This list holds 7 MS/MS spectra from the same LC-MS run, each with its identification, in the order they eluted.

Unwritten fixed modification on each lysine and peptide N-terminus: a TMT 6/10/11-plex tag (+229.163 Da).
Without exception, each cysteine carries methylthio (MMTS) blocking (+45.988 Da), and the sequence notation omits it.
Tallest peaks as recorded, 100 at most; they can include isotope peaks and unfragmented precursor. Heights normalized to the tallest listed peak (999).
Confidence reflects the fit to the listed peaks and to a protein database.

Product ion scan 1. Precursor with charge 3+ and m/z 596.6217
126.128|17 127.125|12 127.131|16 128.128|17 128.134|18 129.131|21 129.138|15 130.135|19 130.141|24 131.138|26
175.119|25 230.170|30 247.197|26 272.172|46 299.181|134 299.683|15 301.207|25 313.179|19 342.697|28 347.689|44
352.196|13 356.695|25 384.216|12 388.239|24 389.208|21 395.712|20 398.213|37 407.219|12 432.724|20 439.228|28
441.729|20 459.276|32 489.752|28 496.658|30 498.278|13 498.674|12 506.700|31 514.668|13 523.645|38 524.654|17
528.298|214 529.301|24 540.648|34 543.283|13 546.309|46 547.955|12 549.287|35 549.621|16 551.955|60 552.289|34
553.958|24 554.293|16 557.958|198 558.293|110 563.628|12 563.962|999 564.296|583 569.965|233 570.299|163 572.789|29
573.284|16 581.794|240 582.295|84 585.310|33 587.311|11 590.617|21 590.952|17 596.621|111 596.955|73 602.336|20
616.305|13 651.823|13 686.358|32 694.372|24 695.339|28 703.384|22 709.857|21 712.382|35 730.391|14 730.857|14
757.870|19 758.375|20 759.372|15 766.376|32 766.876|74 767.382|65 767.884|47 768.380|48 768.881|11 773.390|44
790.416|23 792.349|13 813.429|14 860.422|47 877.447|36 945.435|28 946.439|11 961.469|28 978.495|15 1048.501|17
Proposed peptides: {"ASAS[Phospho]PSTSSTSSRPR": "98%"}
Cleavages seen: 11 of 14
Source protein: Phosphatase and actin regulator (Phactr2, Q91VK6)
Species: Mus musculus
Measured neutral mass: 1786.843 Da
Peak annotations:
563.962	precursor-98^3
564.296	precursor-98^3 M+1
581.794	y11^2
528.298	b4-98
596.621	precursor^3
582.295	y11^2 M+1
596.955	precursor^3 M+1
860.422	y8-17
272.172	y2
773.390	y7-17
877.447	y8
712.382	b6-98
585.310	y5-17
459.276	b3
686.358	y6-17
230.170	cleaved tag
572.789	y11-18^2
961.469	y9-17
695.339	y14-98^2
489.752	y9^2
439.228	y8^2
131.138	tag reporter
175.119	y1
301.207	b1
388.239	b2
529.301	b4-98 M+1
130.141	tag reporter
790.416	y7
703.384	y6
590.617	precursor-18^3
129.131	tag reporter
709.857	b13-98^2
602.336	y5
395.712	y7^2
130.135	tag reporter
128.134	tag reporter
126.128	tag reporter
128.128	tag reporter
1048.501	y10-17
590.952	precursor-18^3 M+1
127.131	tag reporter
129.138	tag reporter
978.495	y9
813.429	b7-98
352.196	y6^2
616.305	y12-98^2
651.823	y13-98^2
498.278	y4-17
792.349	b6-18
127.125	tag reporter

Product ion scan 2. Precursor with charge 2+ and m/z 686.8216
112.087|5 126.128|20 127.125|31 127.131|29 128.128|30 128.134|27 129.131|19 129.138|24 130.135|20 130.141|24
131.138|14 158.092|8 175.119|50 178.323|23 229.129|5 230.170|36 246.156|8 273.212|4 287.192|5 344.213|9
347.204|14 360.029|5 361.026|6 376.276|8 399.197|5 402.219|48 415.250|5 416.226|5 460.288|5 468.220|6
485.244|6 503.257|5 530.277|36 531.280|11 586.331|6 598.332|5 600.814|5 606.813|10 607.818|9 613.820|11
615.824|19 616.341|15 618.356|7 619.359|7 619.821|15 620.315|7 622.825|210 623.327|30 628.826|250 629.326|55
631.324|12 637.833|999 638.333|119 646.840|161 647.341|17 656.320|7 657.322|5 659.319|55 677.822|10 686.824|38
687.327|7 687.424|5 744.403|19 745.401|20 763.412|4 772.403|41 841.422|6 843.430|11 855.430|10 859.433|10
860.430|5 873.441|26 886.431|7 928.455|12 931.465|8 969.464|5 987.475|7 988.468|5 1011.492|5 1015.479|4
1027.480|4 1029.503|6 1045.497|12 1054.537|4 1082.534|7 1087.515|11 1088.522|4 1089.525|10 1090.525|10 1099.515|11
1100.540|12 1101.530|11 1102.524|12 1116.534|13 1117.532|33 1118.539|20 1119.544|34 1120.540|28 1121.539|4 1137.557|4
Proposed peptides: {"GDQELSS[Phospho]TAR": "95%"}
Cleavages seen: 9 of 9
Source protein: Titin (Ttn, A2ASS6)
Species: Mus musculus
Measured neutral mass: 1371.629 Da
Peak annotations:
637.833	precursor-98^2
638.333	precursor-98^2 M+1
659.319	b4
175.119	y1
402.219	b2
772.403	b5
230.170	cleaved tag
530.277	b3
127.125	tag reporter
128.128	tag reporter
127.131	tag reporter
128.134	tag reporter
873.441	y8-98
130.141	tag reporter
129.138	tag reporter
126.128	tag reporter
130.135	tag reporter
744.403	a5
129.131	tag reporter
616.341	y6-98
131.138	tag reporter
347.204	y3
631.324	a4
1100.540	b9-98
928.455	b7-98
531.280	b3 M+1
859.433	b6
246.156	y2
158.092	y1-17
1029.503	b8-98
841.422	b6-18
860.430	b6 M+1
229.129	y2-17
112.087	imm(R-17)
503.257	y5-98
287.192	b1
416.226	y4-98

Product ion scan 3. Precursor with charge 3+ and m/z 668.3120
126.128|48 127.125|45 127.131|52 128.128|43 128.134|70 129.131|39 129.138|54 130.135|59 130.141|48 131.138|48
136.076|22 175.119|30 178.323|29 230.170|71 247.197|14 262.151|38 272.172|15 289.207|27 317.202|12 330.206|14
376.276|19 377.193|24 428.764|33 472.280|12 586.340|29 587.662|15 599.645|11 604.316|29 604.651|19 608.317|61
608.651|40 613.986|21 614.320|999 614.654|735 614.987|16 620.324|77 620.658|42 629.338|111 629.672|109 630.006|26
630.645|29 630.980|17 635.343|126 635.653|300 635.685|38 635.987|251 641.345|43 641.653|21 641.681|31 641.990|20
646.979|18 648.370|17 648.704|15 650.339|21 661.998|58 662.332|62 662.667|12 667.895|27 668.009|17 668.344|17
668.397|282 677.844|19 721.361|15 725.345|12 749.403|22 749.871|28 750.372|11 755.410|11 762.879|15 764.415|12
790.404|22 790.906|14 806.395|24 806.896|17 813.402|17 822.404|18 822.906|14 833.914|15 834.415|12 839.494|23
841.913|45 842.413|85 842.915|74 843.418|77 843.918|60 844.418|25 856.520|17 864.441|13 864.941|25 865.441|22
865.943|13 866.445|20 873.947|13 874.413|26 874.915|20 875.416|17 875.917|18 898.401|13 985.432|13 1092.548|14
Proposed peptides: {"SM[Oxidation]SVYCSPAKS[Phospho]SR": "85%", "SM[Oxidation]SVYCS[Phospho]PAKSSR": "10%"}
Cleavages seen: 5 of 12
Source protein: Sarcoplasmic/endoplasmic reticulum calcium ATPase 1 (Atp2a1, Q8R429)
Species: Mus musculus
Measured neutral mass: 2001.914 Da
Peak annotations, taking the likeliest candidate:
635.653	precursor-98^3
635.987	precursor-98^3 M+1
230.170	cleaved tag
128.134	tag reporter
130.135	tag reporter
129.138	tag reporter
127.131	tag reporter
130.141	tag reporter
131.138	tag reporter
126.128	tag reporter
127.125	tag reporter
128.128	tag reporter
129.131	tag reporter
262.151	y2
428.764	y6-98^2
175.119	y1
586.340	b4-64
289.207	a1
136.076	imm(Y)
749.403	b5-64
650.339	b4
677.844	y10-98^2
822.404	b11-98^2
646.979	precursor-64^3
856.520	y6-98
813.402	b5
721.361	y11-98^2
822.906	b11-98^2 M+1
1092.548	y8-98
985.432	b7-64
898.401	b6-64
317.202	b1
472.280	y7-98^2

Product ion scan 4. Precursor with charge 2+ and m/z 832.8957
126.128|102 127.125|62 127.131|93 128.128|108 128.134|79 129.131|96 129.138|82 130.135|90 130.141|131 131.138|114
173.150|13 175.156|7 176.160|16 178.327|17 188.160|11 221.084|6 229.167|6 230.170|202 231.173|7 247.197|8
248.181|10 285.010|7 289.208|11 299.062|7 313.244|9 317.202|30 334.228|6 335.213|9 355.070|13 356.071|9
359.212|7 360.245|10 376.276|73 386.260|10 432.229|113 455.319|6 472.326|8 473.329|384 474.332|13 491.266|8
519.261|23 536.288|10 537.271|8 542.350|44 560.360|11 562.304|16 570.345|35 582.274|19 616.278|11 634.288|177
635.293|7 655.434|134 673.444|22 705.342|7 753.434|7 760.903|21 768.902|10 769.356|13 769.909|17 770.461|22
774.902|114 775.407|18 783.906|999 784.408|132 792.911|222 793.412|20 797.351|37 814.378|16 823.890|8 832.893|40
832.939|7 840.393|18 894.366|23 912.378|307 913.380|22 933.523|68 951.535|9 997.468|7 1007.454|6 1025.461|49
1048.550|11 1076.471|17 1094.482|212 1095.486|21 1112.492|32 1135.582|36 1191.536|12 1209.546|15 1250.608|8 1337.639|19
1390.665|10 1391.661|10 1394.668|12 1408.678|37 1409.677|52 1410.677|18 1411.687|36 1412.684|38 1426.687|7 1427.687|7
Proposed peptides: {"SDSDYDLS[Phospho]PK": "99%"}
Cleavages seen: 9 of 9
Measured neutral mass: 1663.777 Da
Peak annotations:
783.906	precursor-98^2
473.329	y2
912.378	b6
1094.482	b8-98
230.170	cleaved tag
634.288	b4
655.434	y4-98
784.408	precursor-98^2 M+1
130.141	tag reporter
131.138	tag reporter
432.229	b2
128.128	tag reporter
126.128	tag reporter
129.131	tag reporter
127.131	tag reporter
130.135	tag reporter
129.138	tag reporter
128.134	tag reporter
376.276	y1
933.523	y6-98
127.125	tag reporter
1025.461	b7
542.350	y3-98
832.893	precursor^2
797.351	b5
1135.582	y8-98
317.202	b1
894.366	b6-18
519.261	b3
913.380	b6 M+1
770.461	y5-98
1095.486	b8-98 M+1
474.332	y2 M+1
769.356	a5
1191.536	b9-98
289.208	a1
616.278	b4-18
1048.550	y7-98
491.266	a3
1250.608	y9-98
823.890	precursor-18^2
997.468	a7
635.293	b4 M+1
231.173	cleaved tag M+1
1007.454	b7-18
455.319	y2-18

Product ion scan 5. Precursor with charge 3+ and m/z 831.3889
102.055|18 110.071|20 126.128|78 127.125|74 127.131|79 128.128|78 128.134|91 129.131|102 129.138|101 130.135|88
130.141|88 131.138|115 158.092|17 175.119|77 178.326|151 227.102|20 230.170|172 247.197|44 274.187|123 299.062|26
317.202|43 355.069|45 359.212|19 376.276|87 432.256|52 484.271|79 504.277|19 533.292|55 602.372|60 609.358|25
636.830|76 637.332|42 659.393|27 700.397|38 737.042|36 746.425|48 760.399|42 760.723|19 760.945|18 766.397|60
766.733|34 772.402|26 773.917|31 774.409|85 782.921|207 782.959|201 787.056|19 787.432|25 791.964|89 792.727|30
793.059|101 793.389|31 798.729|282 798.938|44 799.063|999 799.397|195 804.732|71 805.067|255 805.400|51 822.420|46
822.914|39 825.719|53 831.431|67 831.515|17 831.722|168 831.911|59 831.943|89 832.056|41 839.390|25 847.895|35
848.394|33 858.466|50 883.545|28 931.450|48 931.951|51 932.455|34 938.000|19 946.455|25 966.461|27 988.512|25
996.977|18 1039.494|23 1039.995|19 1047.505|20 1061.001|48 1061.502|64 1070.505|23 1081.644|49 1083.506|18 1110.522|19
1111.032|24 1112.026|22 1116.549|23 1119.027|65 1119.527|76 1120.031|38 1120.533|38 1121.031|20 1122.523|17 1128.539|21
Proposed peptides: {"SFS[Phospho]ASQSTDREEASPVTEVR": "95%"}
Cleavages seen: 10 of 19
Source protein: Zinc finger and BTB domain containing 21 (Zbtb21, E9Q444)
Species: Mus musculus
Measured neutral mass: 2491.145 Da
Peak annotations:
798.729	precursor-98^3
230.170	cleaved tag
274.187	y2
131.138	tag reporter
129.131	tag reporter
129.138	tag reporter
128.134	tag reporter
130.141	tag reporter
130.135	tag reporter
127.131	tag reporter
128.128	tag reporter
126.128	tag reporter
175.119	y1
636.830	y11^2
127.125	tag reporter
1061.502	b18-98^2 M+1
533.292	b3-98
825.719	precursor-17^3
931.951	y17^2 M+1
858.466	y8
1061.001	b18-98^2
931.450	y17^2
317.202	b1
637.332	y11^2 M+1
700.397	y6
847.895	b14-98^2
932.455	y17^2 M+2
848.394	b14-98^2 M+1
787.432	y7
1116.549	y10
1039.494	y19-98^2
504.277	y4
1039.995	y19-98^2 M+1
102.055	imm(E)
158.092	y1-17
1122.523	b9-98

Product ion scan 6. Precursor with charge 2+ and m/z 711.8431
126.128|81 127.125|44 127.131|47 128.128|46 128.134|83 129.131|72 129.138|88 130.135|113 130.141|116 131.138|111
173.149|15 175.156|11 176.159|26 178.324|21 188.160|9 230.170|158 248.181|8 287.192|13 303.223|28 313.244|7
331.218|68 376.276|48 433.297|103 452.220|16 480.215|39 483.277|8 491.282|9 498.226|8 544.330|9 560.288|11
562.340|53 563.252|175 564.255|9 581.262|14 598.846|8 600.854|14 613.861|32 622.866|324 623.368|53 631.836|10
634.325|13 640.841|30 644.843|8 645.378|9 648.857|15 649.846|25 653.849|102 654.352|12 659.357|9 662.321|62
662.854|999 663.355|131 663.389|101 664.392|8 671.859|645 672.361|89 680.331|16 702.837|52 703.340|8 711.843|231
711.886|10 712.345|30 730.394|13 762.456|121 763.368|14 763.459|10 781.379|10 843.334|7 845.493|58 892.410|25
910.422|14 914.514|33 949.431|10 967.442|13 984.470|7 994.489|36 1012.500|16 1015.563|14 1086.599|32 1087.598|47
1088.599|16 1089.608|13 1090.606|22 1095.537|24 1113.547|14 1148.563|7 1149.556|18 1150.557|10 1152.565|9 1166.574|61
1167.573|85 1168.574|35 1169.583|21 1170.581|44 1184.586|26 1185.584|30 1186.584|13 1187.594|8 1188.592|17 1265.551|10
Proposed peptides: {"TCT[Phospho]VTEGK": "95%"}
Cleavages seen: 7 of 7
Source protein: Obscurin (Obscn, A2AAJ9)
Species: Mus musculus
Measured neutral mass: 1421.672 Da
Peak annotations:
662.854	precursor-98^2
711.843	precursor^2
563.252	b3-98
230.170	cleaved tag
663.355	precursor-98^2 M+1
762.456	y5
130.141	tag reporter
130.135	tag reporter
131.138	tag reporter
433.297	y2
663.389	y4
129.138	tag reporter
128.134	tag reporter
126.128	tag reporter
129.131	tag reporter
331.218	b1
662.321	b4-98
845.493	y6-98
562.340	y3
702.837	precursor-18^2
376.276	y1
127.131	tag reporter
128.128	tag reporter
127.125	tag reporter
480.215	b2
994.489	y7-98
712.345	precursor^2 M+1
303.223	a1
892.410	b6-98
452.220	a2
763.368	b5-98
763.459	y5 M+1
949.431	b7-98
645.378	y4-18
564.255	b3-98 M+1
544.330	y3-18
703.340	precursor-18^2 M+1
664.392	y4 M+1
843.334	b5-18

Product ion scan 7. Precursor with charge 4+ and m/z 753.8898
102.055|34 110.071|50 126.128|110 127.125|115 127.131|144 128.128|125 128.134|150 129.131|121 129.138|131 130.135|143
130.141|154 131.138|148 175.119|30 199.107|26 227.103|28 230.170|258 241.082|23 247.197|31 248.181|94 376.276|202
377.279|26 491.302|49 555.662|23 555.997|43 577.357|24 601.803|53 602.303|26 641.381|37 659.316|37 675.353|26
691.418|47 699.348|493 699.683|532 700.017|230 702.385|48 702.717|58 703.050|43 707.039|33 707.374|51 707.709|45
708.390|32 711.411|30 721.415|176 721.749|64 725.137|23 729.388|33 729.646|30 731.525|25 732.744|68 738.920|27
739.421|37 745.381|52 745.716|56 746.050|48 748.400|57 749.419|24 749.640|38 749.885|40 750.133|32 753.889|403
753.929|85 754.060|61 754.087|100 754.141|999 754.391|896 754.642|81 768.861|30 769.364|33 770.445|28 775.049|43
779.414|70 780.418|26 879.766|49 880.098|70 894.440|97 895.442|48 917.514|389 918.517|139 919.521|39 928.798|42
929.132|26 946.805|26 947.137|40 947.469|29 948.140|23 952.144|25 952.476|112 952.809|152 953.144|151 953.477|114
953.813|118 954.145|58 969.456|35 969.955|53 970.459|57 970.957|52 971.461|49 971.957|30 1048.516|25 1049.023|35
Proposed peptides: {"FSLSDDQNERDSKDPESLDK": "99%"}
Cleavages seen: 8 of 19
Source protein: Microtubule-associated protein (Map4, A0A0G2JFH2)
Species: Mus musculus
Measured neutral mass: 3011.530 Da
Peak annotations:
699.683	b14^3 M+1
699.348	b14^3
753.889	precursor^4
917.514	y6
230.170	cleaved tag
700.017	b14^3 M+2
376.276	y1
130.141	tag reporter
128.134	tag reporter
131.138	tag reporter
127.131	tag reporter
130.135	tag reporter
918.517	y6 M+1
129.138	tag reporter
128.128	tag reporter
129.131	tag reporter
127.125	tag reporter
126.128	tag reporter
894.440	b6
779.414	b5
880.098	b19^3 M+1
745.716	y15^3 M+1
745.381	y15^3
707.374	y14^3 M+1
491.302	y2
879.766	b19^3
895.442	b6 M+1
746.050	y15^3 M+2
691.418	y4
707.709	y14^3 M+2
749.885	precursor-17^4 M+1
919.521	y6 M+2
749.640	precursor-17^4
739.421	y9^2 M+1
1049.023	b14^2 M+1
102.055	imm(E)
769.364	b11^2 M+1
707.039	y14^3
750.133	precursor-17^4 M+2
768.861	b11^2
227.103	internal PE
738.920	y9^2
675.353	internal DSKD
199.107	internal PE-28
780.418	b5 M+1
377.279	y1 M+1
1048.516	b14^2
577.357	b3

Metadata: The sample originates from Mus musculus. Recorded for this sample: strain: C57BL/6J; material: quadriceps muscle; extract: TiO2 phosphopeptide enrichment (acetyl-lysine flow-through); sex: male; mixed groups: young, aged, aged + Corylin, pooled reference. The peptides come from proteins digested with trypsin. Source instrument: Orbitrap Fusion Lumos.